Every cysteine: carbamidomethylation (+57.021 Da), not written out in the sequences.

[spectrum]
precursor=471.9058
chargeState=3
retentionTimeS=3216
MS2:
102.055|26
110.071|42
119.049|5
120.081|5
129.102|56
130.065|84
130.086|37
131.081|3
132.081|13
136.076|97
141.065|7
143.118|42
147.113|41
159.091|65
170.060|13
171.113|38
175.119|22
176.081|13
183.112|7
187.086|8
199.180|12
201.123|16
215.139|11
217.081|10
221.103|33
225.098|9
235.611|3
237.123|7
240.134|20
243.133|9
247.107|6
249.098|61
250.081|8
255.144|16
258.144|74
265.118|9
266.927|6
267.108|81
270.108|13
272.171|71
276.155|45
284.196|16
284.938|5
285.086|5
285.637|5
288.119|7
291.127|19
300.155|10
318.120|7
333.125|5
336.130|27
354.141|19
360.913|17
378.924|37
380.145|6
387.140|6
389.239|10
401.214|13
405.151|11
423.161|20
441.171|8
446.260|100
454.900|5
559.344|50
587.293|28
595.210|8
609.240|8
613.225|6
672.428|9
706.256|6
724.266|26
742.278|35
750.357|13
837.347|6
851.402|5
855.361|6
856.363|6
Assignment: EHSSWDLLGLEK (almost certain)
Molecular formula: C63H96N16O21; Calculated monoisotopic mass: 1412.6936 Da; Source protein: Receptor-type tyrosine-protein phosphatase F (Ptprf, A2A8L5); Protein positions: 665-676; Taxon: Mus musculus; Measured neutral mass: 1412.696 Da; Order not shown by the fragments: E1-H2, W5-D6
Fragment annotation: a1 102.055, H immonium 110.071, y1-H2O 129.102, y1-NH3 130.086, int(LG-CO) 143.118, y1 147.113, W immonium 159.091, int(LG) 171.113, int(LE-CO) 215.139, int(HS) 225.098, int(LE) 243.133, b2-H2O 249.098, y2-H2O 258.144, b2 267.108, y2 276.155, int(LLG) 284.196, int(GLE) 300.155, b3-H2O 336.130, b3 354.141, y3 389.239, b4-H2O 423.161, b4 441.171, y4 446.260, y5 559.344, b5-H2O 609.240, y6 672.428, b6-H2O 724.266, b6 742.278, b7-H2O 837.347, b7 855.361, b7 isotope 856.363

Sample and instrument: Species sampled: Mus musculus. The digest was prepared with trypsin. Instrument of acquisition: Q Exactive.